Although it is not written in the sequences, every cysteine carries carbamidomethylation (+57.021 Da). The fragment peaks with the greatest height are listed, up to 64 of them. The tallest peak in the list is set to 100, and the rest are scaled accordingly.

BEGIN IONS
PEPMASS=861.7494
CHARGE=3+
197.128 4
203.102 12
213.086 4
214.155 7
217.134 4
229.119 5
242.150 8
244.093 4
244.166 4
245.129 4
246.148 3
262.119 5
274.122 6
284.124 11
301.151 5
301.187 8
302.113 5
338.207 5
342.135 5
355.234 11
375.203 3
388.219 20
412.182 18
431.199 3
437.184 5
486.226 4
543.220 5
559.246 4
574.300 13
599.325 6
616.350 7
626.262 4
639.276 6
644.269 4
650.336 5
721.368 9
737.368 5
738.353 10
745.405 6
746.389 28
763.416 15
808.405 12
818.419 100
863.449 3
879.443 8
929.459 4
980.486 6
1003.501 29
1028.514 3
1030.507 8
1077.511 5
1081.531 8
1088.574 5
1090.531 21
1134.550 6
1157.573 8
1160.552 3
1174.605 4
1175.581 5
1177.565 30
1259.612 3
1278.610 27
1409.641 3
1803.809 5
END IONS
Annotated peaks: 818.419 y7, 1177.565 y11, 1003.501 y9, 746.389 b6-NH3, 1278.610 y12, 1090.531 y10, 388.219 y4, 412.182 PADQ internal, 763.416 b6, 574.300 y5, 355.234 b3, 284.124 PAD internal, 721.368 y6, 1157.573 b10-NH3, 242.150 b2, 301.187 y3, 616.350 b5, 214.155 a2, 745.405 b6-H2O, 262.119 FN internal, 1803.809 y17-NH3, 338.207 b3-NH3, 543.220 PADQM internal, 244.093 DQ internal, 929.459 y8-NH3, 644.269 PADQMT internal, 217.134 FP-CO internal, 245.129 FP internal, 244.166 y2, 1409.641 y13, 1028.514 b9-H2O, 375.203 LFN internal
Assignment: QLLFNFPADQMTSSGQPFWSGPK, 0.99
Chemical formula: C119H171N29O34S; Mass error: -0.0 ppm; From protein: E1 ubiquitin-activating enzyme (NEMVEDRAFT_v1g129964, A7SSG6); Location: 674-696; Species: Nematostella vectensis; Precursor neutral mass: 2582.226 Da; Residues whose order the peaks leave open: Q1-L2, F4-N5, P7-Q10, G15-Q16, P22-K23

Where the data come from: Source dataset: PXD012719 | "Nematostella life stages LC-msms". Sample organism: Nematostella vectensis. The digest was prepared with trypsin. Spectra were acquired on Q Exactive. These are deconvoluted peaks, so an ion of higher charge, the precursor included, can appear at its 1+ m/z.